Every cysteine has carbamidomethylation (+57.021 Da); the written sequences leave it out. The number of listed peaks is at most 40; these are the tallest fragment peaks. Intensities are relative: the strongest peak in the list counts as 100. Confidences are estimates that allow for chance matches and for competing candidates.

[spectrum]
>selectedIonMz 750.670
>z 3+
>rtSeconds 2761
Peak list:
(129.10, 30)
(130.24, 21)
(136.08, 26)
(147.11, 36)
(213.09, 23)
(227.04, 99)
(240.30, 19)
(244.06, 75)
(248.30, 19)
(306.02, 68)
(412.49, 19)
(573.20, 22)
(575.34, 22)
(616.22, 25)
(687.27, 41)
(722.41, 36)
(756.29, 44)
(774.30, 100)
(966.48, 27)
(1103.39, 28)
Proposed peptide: YGEHEASPDNGQNEFSDIIK
Est. probability: 0.90
Molecular formula: C96H140N26O37; Monoisotopic mass: 2248.9873 Da; Matched intensity: 46%; Backbone bonds with an ion: 5 of 19; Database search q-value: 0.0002; Protein: Utrophin (UTRN, P46939); Organism: Homo sapiens; Observed mass: 2248.988 Da; Stretches of unproven order: Y1-A6, P8-E14, S16-I19
Matched peaks:
y1-H2O: 129.10
immonium Y: 136.08
y1: 147.11
internal PD: 213.09
y5: 575.34
b6: 687.27
y6: 722.41
b7-H2O: 756.29
b7: 774.30

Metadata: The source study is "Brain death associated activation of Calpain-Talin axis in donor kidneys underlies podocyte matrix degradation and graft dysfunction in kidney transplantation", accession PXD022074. The sample was sourced from Homo sapiens. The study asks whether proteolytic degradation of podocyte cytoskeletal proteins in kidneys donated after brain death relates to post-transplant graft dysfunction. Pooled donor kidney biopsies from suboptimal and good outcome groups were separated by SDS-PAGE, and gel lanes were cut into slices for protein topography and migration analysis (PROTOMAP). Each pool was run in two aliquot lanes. Conditions of this sample: run type: fraction series; material: kidney cortex biopsy, pooled; fraction: gel slice 03. Proteins were proteolysed with trypsin. Instrument = Q Exactive HF.